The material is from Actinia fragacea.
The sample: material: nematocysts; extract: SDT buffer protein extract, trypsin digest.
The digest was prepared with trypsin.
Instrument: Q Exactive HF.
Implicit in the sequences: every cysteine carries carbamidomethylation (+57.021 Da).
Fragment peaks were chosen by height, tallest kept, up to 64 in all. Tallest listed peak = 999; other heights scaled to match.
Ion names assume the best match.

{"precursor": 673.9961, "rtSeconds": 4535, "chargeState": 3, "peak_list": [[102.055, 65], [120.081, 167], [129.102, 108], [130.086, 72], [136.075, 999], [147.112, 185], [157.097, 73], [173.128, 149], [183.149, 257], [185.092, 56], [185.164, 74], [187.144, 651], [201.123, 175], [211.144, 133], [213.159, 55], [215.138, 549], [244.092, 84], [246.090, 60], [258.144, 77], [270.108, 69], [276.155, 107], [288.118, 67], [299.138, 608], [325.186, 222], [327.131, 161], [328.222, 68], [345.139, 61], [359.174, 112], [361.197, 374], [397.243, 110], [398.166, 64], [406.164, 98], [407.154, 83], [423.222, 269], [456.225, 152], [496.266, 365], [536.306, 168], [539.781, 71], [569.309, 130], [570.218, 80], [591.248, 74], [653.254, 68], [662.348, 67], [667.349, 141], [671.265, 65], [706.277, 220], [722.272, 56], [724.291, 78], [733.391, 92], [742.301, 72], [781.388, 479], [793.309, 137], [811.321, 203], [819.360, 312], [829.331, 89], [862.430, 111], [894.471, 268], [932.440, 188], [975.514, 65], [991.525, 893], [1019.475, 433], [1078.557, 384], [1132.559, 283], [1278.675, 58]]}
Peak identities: 147.112 y(1) +K; 276.155 y(2) +E; 423.222 y(3) +F; 536.306 y(4) +L; 667.349 y(5) +M; 781.388 y(6) +N; 894.471 y(7) +L; 991.525 y(8) +P; 496.266 y(8) 2+; 1078.557 y(9) +S; 539.781 y(9) 2+; 1278.675 y(11) +SL; 327.131 b(2) +YY; 570.218 b(5) +GGE; 671.265 b(6) +T; 742.301 b(7) +A; 829.331 b(8) +S; 129.102 y(1)-H2O; 130.086 y(1)-NH3; 258.144 y(2)-H2O; 653.254 b(6)-H2O; 724.291 b(7)-H2O; 811.321 b(8)-H2O; 299.138 a(2); 157.097 int SP-CO; 173.128 int SL-CO; 183.149 int PL-CO; 185.092 int SP; 201.123 int SL; 211.144 int PL; 244.092 int GGE; 246.090 int NM; 270.108 int GET-H2O; 288.118 int GET; 325.186 int PLN; 345.139 int GGET; 359.174 int LNM; 407.154 int YGGE; 456.225 int PLNM; 569.309 int PLNML; 102.055 Imm-E; 120.081 Imm-F; 136.075 Imm-Y
Best match: YYGGETASLSPLNMLFEK [0.99]
Elemental formula: C92H138N20O29S
Precursor error: +0.3 ppm
Matched intensity: 67%
Cleavages seen: 14 of 17
Protein match: Rab GDP dissociation inhibitor (LOC116301660, A0A6P8IIN4)
Residues: 38-55
Neutral mass: 2018.966 Da